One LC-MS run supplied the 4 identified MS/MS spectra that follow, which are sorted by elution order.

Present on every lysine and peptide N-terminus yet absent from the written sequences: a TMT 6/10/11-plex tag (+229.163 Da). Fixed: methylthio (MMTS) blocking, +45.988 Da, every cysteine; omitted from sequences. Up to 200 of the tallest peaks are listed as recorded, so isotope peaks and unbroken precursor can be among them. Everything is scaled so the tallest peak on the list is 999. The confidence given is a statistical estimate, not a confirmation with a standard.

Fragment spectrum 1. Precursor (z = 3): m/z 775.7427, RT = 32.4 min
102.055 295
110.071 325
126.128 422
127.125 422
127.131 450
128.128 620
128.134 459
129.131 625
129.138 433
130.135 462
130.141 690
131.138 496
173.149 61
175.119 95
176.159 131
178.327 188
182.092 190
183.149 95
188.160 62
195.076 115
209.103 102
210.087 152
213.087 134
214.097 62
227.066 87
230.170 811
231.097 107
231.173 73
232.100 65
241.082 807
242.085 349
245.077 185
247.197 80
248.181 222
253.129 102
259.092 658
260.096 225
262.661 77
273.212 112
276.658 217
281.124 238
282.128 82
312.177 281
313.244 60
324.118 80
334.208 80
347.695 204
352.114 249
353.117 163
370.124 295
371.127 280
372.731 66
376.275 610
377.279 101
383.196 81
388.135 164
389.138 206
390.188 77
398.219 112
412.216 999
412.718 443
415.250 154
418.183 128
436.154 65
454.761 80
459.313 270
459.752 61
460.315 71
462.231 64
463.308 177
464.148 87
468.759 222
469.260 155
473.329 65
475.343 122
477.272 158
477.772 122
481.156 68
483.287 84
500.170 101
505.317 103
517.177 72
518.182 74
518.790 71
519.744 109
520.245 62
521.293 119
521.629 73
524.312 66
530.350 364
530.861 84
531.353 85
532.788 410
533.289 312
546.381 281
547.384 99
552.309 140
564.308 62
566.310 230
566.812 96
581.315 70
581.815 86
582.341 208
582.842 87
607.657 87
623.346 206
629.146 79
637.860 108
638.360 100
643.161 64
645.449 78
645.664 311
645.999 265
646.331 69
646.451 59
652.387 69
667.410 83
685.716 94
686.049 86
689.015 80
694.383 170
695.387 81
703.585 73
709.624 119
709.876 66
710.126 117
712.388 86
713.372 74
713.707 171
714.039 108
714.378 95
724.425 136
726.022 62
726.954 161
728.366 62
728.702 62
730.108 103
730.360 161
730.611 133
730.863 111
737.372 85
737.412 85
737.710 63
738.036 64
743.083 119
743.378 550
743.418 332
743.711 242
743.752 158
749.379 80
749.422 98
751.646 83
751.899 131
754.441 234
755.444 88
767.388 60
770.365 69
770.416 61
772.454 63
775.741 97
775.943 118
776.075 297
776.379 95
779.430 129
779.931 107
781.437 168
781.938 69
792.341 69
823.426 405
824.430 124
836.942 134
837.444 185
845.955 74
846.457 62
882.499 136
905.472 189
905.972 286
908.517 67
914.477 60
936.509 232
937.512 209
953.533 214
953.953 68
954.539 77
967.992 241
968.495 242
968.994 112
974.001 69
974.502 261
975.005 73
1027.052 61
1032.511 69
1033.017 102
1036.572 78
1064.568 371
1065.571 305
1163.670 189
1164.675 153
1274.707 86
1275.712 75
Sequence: GQHAAEIQPLAQSHAT[Phospho]K
Probability: 99%
Intensity explained: 49% | Residues the ladder does not order: G1-Q2, A11-S13, H14-T16
Assignments: b6^2 (412.216); tag ion (230.170); reporter (130.141); reporter (129.131); reporter (128.128); y1 (376.275); reporter (131.138); reporter (130.135); reporter (128.134); reporter (127.131); b6^2 iso1 (412.718); reporter (129.138); reporter (126.128); reporter (127.125); b8^2 (532.788); b6 (823.426); b8 (1064.568); y3-H3PO4 (530.350); immonium H (110.071); b8^2 iso1 (533.289); b8 iso1 (1065.571); immonium E (102.055); b4^2 (312.177); y2-H3PO4 (459.313); y5-H3PO4 (754.441); b7 (936.509); b7^2 (468.759); b3^2 (276.658); y7-H3PO4 (953.533); b7 iso1 (937.512); y9-H3PO4^2 (582.341); b4 (623.346); b5^2 (347.695); y9-H3PO4 (1163.670); b5 (694.383); y7-H3PO4^2 (477.272); b7^2 iso1 (469.260); b2 (415.250); y9-H3PO4 iso1 (1164.675); b3 (552.309); y6-H3PO4 (882.499); y11^2 (751.899); b6 iso1 (824.430); y7-H3PO4^2 iso1 (477.772); precursor-H3PO4^3 (743.083); b10^2 (637.860); internal HA (209.103); y1 iso1 (377.279); b10^2 iso1 (638.360); precursor^3 (775.741); y5-H3PO4 iso1 (755.444); y9-H3PO4^2 iso1 (582.842); b10 (1274.707); b9^2 iso1 (581.815); y3-H3PO4 iso1 (531.353); y4-H3PO4 (667.410); y4^2 (383.196); b5 iso1 (695.387); y4-H3PO4^2 (334.208); a8 (1036.572); y7-H3PO4 iso1 (954.539); b10 iso1 (1275.712); tag ion iso1 (231.173); y2-H3PO4 iso1 (460.315); b9^2 (581.315); a7 (908.517); a3 (524.312); b7-H2O^2 (459.752)

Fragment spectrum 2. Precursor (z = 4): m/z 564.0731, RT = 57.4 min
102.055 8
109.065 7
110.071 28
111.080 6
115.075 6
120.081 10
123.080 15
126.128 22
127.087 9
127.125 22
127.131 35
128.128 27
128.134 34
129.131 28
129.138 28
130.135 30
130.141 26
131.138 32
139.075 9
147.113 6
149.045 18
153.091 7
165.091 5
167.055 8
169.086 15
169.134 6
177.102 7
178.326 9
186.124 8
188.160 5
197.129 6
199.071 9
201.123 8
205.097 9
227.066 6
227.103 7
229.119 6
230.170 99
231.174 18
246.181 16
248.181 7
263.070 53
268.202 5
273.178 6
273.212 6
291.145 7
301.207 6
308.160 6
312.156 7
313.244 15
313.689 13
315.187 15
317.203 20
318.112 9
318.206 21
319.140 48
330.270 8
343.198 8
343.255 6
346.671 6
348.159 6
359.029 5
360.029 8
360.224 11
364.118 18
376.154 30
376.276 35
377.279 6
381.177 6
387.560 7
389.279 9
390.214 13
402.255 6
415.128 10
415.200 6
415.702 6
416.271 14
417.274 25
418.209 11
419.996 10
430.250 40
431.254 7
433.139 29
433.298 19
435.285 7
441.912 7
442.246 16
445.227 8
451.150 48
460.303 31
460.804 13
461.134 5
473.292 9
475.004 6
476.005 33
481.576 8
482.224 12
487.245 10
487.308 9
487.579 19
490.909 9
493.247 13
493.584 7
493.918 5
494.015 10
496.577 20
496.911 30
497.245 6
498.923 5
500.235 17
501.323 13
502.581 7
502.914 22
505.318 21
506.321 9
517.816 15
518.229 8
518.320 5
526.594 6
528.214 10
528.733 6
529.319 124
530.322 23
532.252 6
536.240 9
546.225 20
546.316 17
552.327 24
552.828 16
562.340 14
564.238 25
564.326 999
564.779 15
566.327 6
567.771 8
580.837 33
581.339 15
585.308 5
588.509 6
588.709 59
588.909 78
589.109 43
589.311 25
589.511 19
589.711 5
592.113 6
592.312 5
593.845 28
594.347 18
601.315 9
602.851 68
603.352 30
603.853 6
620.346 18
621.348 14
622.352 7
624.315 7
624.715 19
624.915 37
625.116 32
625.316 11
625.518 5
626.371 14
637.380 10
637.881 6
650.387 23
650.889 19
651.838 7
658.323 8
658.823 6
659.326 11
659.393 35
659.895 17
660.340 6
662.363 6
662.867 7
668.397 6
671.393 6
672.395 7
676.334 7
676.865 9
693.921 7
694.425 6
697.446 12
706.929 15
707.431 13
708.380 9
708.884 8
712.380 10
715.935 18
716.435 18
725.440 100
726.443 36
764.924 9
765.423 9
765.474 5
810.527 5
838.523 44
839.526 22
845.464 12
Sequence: AEVPVLLTS[Phospho]DKEGK
Probability: 98%
Intensity explained: 31% | Residues the ladder does not order: none
Assignments: b3 (529.319); b5 (725.440); tag ion (230.170); y7-H3PO4^2 (602.851); b6 (838.523); b2 (430.250); b5 iso1 (726.443); y8-H3PO4^2 (659.393); reporter (127.131); y1 (376.276); reporter (128.134); reporter (131.138); y4^2 (460.303); reporter (130.135); y7-H3PO4^2 iso1 (603.352); reporter (129.131); reporter (129.138); reporter (128.128); reporter (130.141); y6-H3PO4^2 (552.327); b3 iso1 (530.322); reporter (127.125); reporter (126.128); b6 iso1 (839.526); y2 (433.298); y9-H3PO4^2 iso1 (716.435); y9-H3PO4^2 (715.935); tag ion iso1 (231.174); y8-H3PO4^2 iso1 (659.895); y6-H3PO4^2 iso1 (552.828); y5^2 (517.816); y3 (562.340); y2-NH3 (416.271); b4 (626.371); y4^2 iso1 (460.804); a3 (501.323); a5 (697.446); y9^2 (764.924); y6^2 (601.315); y9^2 iso1 (765.423); y8^2 (708.380); y8^2 iso1 (708.884); immonium E (102.055); y7^2 (651.838); b2 iso1 (431.254); b1 (301.207); y1 iso1 (377.279); a2 (402.255); a1 (273.212); y7-H3PO4^2 iso2 (603.853); y6-H2O^2 (592.312); y5^2 iso1 (518.320); y10-H3PO4^2 (765.474); a6 (810.527)

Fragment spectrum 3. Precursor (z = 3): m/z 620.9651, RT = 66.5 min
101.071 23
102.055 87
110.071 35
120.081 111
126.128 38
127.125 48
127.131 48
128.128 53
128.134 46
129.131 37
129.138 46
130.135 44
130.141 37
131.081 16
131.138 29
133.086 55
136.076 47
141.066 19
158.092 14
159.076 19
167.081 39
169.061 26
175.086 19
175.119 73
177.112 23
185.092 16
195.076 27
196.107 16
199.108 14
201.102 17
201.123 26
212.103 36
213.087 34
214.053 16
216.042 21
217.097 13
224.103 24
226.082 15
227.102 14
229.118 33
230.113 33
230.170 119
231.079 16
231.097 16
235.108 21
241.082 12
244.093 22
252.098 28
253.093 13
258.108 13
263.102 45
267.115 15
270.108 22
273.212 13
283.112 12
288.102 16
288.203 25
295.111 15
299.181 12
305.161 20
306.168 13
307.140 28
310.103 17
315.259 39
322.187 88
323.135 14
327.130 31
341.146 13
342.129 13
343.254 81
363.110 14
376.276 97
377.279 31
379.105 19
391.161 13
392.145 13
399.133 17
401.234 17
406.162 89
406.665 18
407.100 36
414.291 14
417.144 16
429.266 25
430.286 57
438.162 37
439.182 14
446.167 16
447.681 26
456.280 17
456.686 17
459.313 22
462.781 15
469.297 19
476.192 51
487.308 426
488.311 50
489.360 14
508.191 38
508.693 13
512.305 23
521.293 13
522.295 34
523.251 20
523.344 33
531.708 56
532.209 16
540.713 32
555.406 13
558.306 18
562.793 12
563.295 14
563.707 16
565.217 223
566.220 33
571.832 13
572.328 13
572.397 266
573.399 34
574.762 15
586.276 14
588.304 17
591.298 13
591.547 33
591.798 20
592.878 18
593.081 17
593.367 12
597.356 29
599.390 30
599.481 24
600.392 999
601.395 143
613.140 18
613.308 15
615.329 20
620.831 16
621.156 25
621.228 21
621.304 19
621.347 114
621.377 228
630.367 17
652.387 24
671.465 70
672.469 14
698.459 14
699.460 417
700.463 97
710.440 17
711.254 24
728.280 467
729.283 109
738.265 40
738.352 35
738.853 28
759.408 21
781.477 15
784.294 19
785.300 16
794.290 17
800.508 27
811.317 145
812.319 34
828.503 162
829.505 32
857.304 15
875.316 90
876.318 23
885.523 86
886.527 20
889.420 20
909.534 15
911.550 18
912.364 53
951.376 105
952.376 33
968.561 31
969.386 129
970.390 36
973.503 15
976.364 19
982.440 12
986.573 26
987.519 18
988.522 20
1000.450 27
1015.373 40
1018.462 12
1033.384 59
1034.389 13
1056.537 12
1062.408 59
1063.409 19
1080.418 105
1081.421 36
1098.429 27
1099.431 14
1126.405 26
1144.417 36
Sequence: ISGLVEGTM[Oxidation]YY[Phospho]FR
Probability: 98%
Intensity explained: 65% | Residues the ladder does not order: none
Assignments: b4 (600.392); y4 (728.280); b3 (487.308); b5 (699.460); a4 (572.397); y3 (565.217); b6 (828.503); y5-CH4SO (811.317); b4 iso1 (601.395); y7-CH4SO (969.386); tag ion (230.170); immonium F (120.081); y4 iso1 (729.283); b5 iso1 (700.463); y5 (875.316); y5-CH4SO^2 (406.162); y2 (322.187); immonium E (102.055); b7 (885.523); b1 (343.254); y1 (175.119); a5 (671.465); y7 (1033.384); b2 (430.286); reporter (128.128); y6-CH4SO (912.364); b3 iso1 (488.311); reporter (127.131); reporter (127.125); immonium Y (136.076); reporter (129.138); reporter (128.134); reporter (130.135); y7-H2O (1015.373); a1 (315.259); y7-H2O^2 (508.191); reporter (126.128); reporter (129.131); y5^2 (438.162); reporter (130.141); y7-CH4SO iso1 (970.390); y8-H2O (1144.417); internal YY[Phospho] (407.100); a4 iso1 (573.399); y5-CH4SO iso1 (812.319); y3 iso1 (566.220); internal VE (229.118); b6 iso1 (829.505); b8-H2O (968.561); reporter (131.138); a6 (800.508); y8-CH4SO (1098.429); internal VE-CO (201.123); b8 (986.573); y4-NH3 (711.254); y5 iso1 (876.318); a3 (459.313); immonium Y(ph) (216.042); y2-NH3 (305.161); b7 iso1 (886.527); internal GT (159.076); y6 (976.364); internal GT-H2O (141.066); internal YY[Phospho]-CO (379.105); b3-H2O (469.297); y5-CH4SO^2 iso1 (406.665); precursor-H3PO4^3 (588.304); internal GT-CO (131.081); a5 iso1 (672.469); y1-NH3 (158.092); y8-CH4SO iso1 (1099.431); y7-H2O^2 iso1 (508.693); y7 iso1 (1034.389); y3^2 (283.112)

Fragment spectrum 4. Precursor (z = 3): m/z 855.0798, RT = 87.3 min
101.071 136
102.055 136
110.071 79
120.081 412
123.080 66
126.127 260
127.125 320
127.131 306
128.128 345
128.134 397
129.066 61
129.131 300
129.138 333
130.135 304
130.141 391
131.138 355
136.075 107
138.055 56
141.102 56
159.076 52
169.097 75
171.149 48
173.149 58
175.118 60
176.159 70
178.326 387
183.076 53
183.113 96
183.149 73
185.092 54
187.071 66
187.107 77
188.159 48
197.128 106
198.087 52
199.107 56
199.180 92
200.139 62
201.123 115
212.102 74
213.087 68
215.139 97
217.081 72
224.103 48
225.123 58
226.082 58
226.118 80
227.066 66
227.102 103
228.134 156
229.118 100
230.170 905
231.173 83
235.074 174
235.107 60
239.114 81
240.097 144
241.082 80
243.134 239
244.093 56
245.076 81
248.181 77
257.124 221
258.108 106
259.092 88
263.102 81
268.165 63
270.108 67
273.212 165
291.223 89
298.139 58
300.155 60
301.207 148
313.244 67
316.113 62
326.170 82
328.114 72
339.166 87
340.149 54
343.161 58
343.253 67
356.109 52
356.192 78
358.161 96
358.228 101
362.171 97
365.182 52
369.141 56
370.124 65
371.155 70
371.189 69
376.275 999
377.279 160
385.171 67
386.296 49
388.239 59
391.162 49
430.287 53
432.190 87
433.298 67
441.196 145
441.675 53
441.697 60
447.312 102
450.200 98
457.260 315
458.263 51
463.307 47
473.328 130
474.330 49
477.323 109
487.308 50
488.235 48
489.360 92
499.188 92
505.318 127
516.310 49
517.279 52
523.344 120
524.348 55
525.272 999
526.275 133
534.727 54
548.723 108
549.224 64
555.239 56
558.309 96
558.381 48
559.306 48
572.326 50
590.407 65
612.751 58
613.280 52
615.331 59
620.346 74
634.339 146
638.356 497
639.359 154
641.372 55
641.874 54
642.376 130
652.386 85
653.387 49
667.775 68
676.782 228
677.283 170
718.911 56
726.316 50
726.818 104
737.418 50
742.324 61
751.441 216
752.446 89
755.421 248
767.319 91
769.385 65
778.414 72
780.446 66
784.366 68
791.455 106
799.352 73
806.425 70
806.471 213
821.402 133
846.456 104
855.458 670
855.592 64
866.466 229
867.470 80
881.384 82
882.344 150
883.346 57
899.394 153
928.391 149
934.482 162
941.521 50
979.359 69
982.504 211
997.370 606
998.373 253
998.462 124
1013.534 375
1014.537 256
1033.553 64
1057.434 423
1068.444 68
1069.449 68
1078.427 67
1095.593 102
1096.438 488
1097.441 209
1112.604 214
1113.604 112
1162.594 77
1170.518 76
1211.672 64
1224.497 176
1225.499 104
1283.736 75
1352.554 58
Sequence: ASS[Phospho]PDDDVQQVVFDLICK
Probability: 85%
Alternative assignments: AS[Phospho]SPDDDVQQVVFDLICK (10%)
Intensity explained: 50% | Residues the ladder does not order: P4-D5
Assignments, assuming the first: y2 (525.272); y1 (376.275); tag ion (230.170); b7 (997.370); y3 (638.356); b8 (1096.438); immonium F (120.081); reporter (128.134); reporter (130.141); y6 (1013.534); reporter (131.138); reporter (128.128); reporter (129.138); reporter (127.125); b3-H3PO4 (457.260); reporter (127.131); reporter (130.135); reporter (129.131); reporter (126.127); y6 iso1 (1014.537); b7 iso1 (998.373); y5 (866.466); y4 (751.441); y7 (1112.604); b8 iso1 (1097.441); b9 (1224.497); a1 (273.212); y1 iso1 (377.279); y3 iso1 (639.359); b7-H3PO4 (899.394); b6 (882.344); b1 (301.207); immonium Q (101.071); y2 iso1 (526.275); b8-H3PO4 (998.462); y7 iso1 (1113.604); b9 iso1 (1225.499); internal VFD (362.171); b5 (767.319); y4 iso1 (752.446); tag ion iso1 (231.173); y5 iso1 (867.470); internal VQQ (356.192); y3-H2O (620.346); internal PDD (328.114); b7-H2O (979.359); a8 iso1 (1069.449); a8 (1068.444); b6-H3PO4 (784.366); b8-H2O (1078.427); y8 (1211.672); b2 (388.239); internal DVQ (343.161); b10 (1352.554); b6 iso1 (883.346); b3 (555.239); b3-H3PO4 iso1 (458.263)

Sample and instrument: The sample derives from Mus musculus. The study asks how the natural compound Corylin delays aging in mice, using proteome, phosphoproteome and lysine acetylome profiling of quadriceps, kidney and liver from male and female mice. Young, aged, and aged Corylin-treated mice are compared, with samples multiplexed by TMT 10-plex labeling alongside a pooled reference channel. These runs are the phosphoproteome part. The sample: strain: C57BL/6J; material: quadriceps muscle; extract: TiO2 phosphopeptide enrichment (acetyl-lysine flow-through); sex: male; mixed groups: young, aged, aged + Corylin, pooled reference. Cleavage enzyme: trypsin. Instrument of acquisition: Orbitrap Fusion Lumos.